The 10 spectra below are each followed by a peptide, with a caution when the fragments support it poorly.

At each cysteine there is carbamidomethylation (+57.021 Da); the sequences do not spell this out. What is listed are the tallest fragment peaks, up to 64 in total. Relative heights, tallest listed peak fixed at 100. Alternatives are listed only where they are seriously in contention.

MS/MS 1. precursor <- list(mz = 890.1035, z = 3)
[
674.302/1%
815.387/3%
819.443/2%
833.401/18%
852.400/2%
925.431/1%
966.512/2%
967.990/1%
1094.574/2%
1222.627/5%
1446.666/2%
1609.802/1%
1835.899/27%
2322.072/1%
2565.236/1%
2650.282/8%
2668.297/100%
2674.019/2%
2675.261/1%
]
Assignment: EKEEFAVPENSSVQQFK(+86.04)EEISK - 40%
Measured neutral mass: 2667.289 Da
Assigned peaks: {"b12^2+": 674.302, "b7-H2O": 815.387, "y6": 819.443, "b7": 833.401, "b16^2+": 925.431, "y7": 966.512, "y16^2+": 967.990, "y8": 1094.574, "y9": 1222.627, "b13": 1446.666, "y13": 1609.802, "y15": 1835.899, "b19": 2322.072, "precursor": 2668.297}

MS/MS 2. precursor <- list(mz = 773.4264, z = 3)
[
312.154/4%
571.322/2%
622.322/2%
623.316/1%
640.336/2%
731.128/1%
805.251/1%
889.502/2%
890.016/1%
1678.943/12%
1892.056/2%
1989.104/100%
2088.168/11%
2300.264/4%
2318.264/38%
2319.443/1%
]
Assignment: ETVPNVPQEALEK(+86.04)LLSVTHK - 35%
Measured neutral mass: 2317.257 Da
Assigned peaks: {"b3-H2O": 312.154, "y5": 571.322, "b6-H2O": 622.322, "b6": 640.336, "y15^2+": 889.502, "y14": 1678.943, "y16": 1892.056, "y17": 1989.104, "y18": 2088.168, "precursor": 2318.264}

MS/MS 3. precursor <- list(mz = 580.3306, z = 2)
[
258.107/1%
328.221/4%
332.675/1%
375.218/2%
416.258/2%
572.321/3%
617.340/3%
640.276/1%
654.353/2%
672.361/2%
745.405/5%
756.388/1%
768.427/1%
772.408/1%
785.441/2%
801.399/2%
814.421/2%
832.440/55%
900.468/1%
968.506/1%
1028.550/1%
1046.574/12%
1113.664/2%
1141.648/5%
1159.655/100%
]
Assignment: IK(+86.04)SQELEVK - 90%
Calculated mass: 1158.6496 Da | Species: Mus musculus | Measured neutral mass: 1158.647 Da
Assigned peaks: {"int QE": 258.107, "b2": 328.221, "y3": 375.218, "y5": 617.340, "b5-H2O": 654.353, "b5": 672.361, "y6": 745.405, "b6-NH3": 768.427, "b6": 785.441, "y7-H2O": 814.421, "y7": 832.440, "y8-H2O": 1028.550, "y8": 1046.574, "precursor": 1159.655}

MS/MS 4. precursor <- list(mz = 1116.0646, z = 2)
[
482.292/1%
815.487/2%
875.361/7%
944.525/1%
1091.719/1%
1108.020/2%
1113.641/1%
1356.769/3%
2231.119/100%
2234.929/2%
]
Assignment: TLVSVTK(+86.04)EGLELPEDEEEK - 35%
Measured neutral mass: 2230.115 Da
Assigned peaks: {"b5-H2O": 482.292, "b7": 815.487, "y7": 875.361, "b8": 944.525, "b12": 1356.769, "precursor": 2231.119}

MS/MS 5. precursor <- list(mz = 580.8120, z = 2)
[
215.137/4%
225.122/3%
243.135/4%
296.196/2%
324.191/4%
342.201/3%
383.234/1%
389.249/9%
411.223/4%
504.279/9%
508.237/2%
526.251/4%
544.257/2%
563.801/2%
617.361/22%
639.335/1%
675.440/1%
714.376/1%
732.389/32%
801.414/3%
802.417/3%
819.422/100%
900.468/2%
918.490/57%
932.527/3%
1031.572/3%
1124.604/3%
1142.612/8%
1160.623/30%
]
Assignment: ELVSDLDK(+86.04)R - 90%
Calculated mass: 1159.6085 Da | Species: Mus musculus | Measured neutral mass: 1159.609 Da
Assigned peaks: {"a2": 215.137, "b2-H2O": 225.122, "b2": 243.135, "b3-H2O": 324.191, "b3": 342.201, "y2": 389.249, "b4-H2O": 411.223, "y3": 504.279, "b5-H2O": 526.251, "b5": 544.257, "y4": 617.361, "b6-H2O": 639.335, "y5-H2O": 714.376, "y5": 732.389, "y6-H2O": 801.414, "y6": 819.422, "y7": 918.490, "y8": 1031.572, "precursor": 1160.623}

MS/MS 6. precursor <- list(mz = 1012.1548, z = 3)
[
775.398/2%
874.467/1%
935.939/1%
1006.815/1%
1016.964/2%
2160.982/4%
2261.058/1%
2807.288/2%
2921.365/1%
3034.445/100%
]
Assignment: ILQEYQVQYTPQGDSDDGK(+86.04)GNQTVHK - 30%
Measured neutral mass: 3033.443 Da
Assigned peaks: {"b6": 775.398, "b7": 874.467, "y18^2+": 1016.964, "y19": 2160.982, "y25": 2921.365, "precursor": 3034.445}

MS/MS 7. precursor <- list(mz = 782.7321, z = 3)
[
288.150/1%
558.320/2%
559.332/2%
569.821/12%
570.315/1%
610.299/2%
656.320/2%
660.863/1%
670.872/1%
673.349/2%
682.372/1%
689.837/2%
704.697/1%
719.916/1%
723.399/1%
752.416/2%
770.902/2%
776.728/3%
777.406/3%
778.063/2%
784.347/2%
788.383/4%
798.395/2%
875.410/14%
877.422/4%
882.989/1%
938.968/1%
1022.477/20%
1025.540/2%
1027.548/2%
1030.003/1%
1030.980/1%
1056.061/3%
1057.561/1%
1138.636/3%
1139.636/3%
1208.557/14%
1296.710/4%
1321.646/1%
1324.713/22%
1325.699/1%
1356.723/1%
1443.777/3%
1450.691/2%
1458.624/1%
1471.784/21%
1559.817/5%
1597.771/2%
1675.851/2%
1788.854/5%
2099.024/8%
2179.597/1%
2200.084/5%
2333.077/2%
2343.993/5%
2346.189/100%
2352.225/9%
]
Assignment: MRPPLSK(+86.04)ELWFSDDPNVTK - 90%
Calculated mass: 2345.1726 Da | Species: Mus musculus | Measured neutral mass: 2345.174 Da | Cleavage: one end was not made by the enzyme
Assigned peaks: {"b2": 288.150, "y5": 558.320, "b9^2+": 569.821, "y6-NH3": 656.320, "y6": 673.349, "b6": 682.372, "b12-H2O^2+": 770.902, "precursor-H2O^3+": 776.728, "y7": 788.383, "y8": 875.410, "y9": 1022.477, "b8": 1025.540, "y17^2+": 1030.003, "b9": 1138.636, "b9 isotope": 1139.636, "y10": 1208.557, "a10": 1296.710, "y11": 1321.646, "b10": 1324.713, "a11": 1443.777, "y12": 1450.691, "b11": 1471.784, "b14": 1788.854, "b17": 2099.024, "b18": 2200.084, "precursor": 2346.189}

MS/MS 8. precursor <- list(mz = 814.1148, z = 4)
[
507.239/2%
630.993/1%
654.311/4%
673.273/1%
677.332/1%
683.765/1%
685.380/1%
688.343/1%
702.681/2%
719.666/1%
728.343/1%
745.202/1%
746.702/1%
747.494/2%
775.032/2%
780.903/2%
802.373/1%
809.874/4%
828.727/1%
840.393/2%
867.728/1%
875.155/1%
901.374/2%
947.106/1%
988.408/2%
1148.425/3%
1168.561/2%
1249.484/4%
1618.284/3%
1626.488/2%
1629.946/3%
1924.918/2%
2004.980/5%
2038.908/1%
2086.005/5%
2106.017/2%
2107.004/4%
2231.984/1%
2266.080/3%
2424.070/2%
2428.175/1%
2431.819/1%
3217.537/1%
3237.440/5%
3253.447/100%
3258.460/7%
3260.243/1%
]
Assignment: none found
Measured neutral mass: 3252.430 Da

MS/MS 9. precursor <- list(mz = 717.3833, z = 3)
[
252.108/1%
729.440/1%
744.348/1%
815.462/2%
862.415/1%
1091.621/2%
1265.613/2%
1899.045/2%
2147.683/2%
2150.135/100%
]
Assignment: HNFTIMTK(+86.04)YISKPENLK - 40%
Measured neutral mass: 2149.128 Da
Assigned peaks: {"b2": 252.108, "b6": 744.348, "y7": 815.462, "y9": 1091.621, "y15": 1899.045, "precursor": 2150.135}

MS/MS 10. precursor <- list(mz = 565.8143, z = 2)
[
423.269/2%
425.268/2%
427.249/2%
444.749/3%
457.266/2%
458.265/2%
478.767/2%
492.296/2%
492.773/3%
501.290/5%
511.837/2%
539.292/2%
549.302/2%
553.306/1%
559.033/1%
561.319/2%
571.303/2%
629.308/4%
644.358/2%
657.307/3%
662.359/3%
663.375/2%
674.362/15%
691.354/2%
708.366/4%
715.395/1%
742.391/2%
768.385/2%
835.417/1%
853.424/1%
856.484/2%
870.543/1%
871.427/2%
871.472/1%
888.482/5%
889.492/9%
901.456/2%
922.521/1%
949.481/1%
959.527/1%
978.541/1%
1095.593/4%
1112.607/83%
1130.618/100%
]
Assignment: ELK(+86.04)NHYLK - 90%
Calculated mass: 1129.6132 Da | Species: Mus musculus | Measured neutral mass: 1129.614 Da
Assigned peaks: {"y6^2+": 444.749, "b3": 457.266, "y7-NH3^2+": 492.773, "y7^2+": 501.290, "b4-H2O": 553.306, "b4": 571.303, "y5": 674.362, "b5": 708.366, "b6-H2O": 853.424, "b6": 871.427, "y6-NH3": 871.472, "y6": 888.482, "precursor": 1130.618}

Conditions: This one is from Mus musculus. Proteins were subjected to digestion with trypsin. Acquisition instrument: timsTOF Pro. Fragment peaks have been charge-reduced to 1+ wherever their charge could be determined.